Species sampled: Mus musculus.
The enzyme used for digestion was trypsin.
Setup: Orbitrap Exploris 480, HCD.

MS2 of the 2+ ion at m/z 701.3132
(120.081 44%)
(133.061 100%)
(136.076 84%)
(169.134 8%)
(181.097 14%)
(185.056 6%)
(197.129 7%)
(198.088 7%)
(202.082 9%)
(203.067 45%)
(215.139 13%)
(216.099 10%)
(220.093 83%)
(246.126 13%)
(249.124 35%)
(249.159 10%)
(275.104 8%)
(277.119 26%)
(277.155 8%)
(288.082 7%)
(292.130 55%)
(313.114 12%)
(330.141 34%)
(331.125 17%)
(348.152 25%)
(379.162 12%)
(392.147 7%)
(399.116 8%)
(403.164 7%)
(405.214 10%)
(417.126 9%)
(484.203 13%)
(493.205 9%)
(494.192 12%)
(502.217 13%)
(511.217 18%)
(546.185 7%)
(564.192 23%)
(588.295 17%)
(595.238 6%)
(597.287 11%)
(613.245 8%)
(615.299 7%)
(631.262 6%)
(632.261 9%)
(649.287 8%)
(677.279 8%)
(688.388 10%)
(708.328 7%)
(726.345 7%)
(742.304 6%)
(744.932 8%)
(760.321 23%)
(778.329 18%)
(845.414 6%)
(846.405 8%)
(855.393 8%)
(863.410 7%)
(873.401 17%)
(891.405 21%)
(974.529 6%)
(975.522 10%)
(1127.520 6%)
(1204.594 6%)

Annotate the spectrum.
133.061: y1, 220.093: y2, 348.152: y3, 511.217: y4, 277.119: b2, 392.147: b3, 564.192: b5, 677.279: b6, 778.329: b7, 891.405: b8, 202.082: y2-H2O, 203.067: y2-NH3, 330.141: y3-H2O, 331.125: y3-NH3, 493.205: y4-H2O, 494.192: y4-NH3, 708.328: y6-NH3, 546.185: b5-H2O, 760.321: b7-H2O, 873.401: b8-H2O, 249.124: a2, 649.287: a6, 863.410: a8, 197.129: internal-LT-H2O, 198.088: internal-QS-H2O, 215.139: internal-LT, 216.099: internal-QS, 249.159: internal-LY-CO, 277.155: internal-LY, 288.082: internal-DGD, 292.130: internal-YQ, 379.162: internal-YQS, 405.214: internal-LYQ, 417.126: internal-EDGD, 120.081: Imm-F, 136.076: Imm-Y

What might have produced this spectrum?
- FEDGDLTLYQSN	0.99

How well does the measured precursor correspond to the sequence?
The error is +1.6 ppm relative to the theoretical m/z of 701.3121.

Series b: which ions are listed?
b2, b3, b5, b6, b7 and b8.

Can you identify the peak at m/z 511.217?
m/z 511.217 is identified as y4, representing the last 4 residues (YQSN), charge 1+.